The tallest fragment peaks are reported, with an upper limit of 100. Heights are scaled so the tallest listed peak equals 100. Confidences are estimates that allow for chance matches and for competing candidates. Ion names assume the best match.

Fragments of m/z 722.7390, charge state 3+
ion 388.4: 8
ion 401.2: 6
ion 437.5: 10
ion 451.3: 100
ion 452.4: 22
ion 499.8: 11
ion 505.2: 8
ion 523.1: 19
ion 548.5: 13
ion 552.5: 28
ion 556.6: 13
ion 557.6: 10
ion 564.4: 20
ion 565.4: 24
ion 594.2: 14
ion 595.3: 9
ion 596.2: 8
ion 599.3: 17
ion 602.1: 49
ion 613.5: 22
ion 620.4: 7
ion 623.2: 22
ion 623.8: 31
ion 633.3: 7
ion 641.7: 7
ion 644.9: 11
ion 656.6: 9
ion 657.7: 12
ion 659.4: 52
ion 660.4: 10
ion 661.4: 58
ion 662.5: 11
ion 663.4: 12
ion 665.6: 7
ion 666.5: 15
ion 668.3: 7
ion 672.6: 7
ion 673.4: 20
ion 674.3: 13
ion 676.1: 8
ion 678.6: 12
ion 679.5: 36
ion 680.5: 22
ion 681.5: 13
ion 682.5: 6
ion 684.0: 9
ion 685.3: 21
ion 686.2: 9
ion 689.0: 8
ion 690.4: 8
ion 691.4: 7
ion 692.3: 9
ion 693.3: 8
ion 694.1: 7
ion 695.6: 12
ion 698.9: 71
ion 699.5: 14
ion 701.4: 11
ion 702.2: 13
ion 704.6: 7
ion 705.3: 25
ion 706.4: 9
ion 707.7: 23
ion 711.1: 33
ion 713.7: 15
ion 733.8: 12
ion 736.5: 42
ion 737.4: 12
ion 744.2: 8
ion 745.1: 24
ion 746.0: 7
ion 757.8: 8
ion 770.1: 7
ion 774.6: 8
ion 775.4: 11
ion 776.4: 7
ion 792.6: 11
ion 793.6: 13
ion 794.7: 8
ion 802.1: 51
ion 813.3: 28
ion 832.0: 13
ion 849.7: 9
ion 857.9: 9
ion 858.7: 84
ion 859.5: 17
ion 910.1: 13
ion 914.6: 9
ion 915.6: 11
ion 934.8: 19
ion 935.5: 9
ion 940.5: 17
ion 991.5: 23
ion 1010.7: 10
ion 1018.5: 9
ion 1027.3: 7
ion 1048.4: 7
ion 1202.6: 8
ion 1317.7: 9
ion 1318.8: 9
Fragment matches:
* 451.3 = y(1)
* 452.4 = y(1) 13C
* 552.5 = b(6)++
* 564.4 = y(2)
* 599.3 = b(2)
* 602.1 = b(7)++
* 659.4 = b(8)++
* 678.6 = y(9)++
* 679.5 = y(3)
* 736.5 = y(4)
* 737.4 = y(4) 13C
* 802.1 = b(11)++
* 849.7 = y(5) or b(12)-H2O++
* 858.7 = b(12)++
* 940.5 = b(5)
* 1202.6 = b(7)
* 1317.7 = b(8)
* 1318.8 = b(8) 13C
Hits:
1. [TMTpro]-YMVLEYVDLGDLK[TMTpro] (confidence 99%)
Modifications: a TMTpro tag on the N-terminus and a TMTpro tag on K13
Chemical formula: C88[13C]14H162N16[15N]4O28S
Calculated monoisotopic mass: 2165.1939 Da
Precursor mass error: +0.6 ppm
Share of listed intensity explained: 34%
Backbone bonds with an ion: 10 of 12
From protein: Inactive tyrosine-protein kinase 7 (PTK7, Q13308)
Protein positions: 872-884
Protein's organism: Homo sapiens
Neutral mass: 2165.195 Da
Cleavage: one end was not made by the enzyme

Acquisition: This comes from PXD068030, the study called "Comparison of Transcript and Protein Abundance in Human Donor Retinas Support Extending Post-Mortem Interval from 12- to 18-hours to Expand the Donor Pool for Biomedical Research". The sample under study is from Homo sapiens. Experimental condition: material: retina (macular punch inferior to fovea); mixed in multiplex: post-mortem interval 12 h and 18 h, 7 donors; fraction: high pH fraction 30% acetonitrile. The proteins had been digested by trypsin. For these measurements the instrument was Orbitrap Eclipse and fragmentation was done by CID. Fragment masses are of low resolution, good to about 0.5 m/z.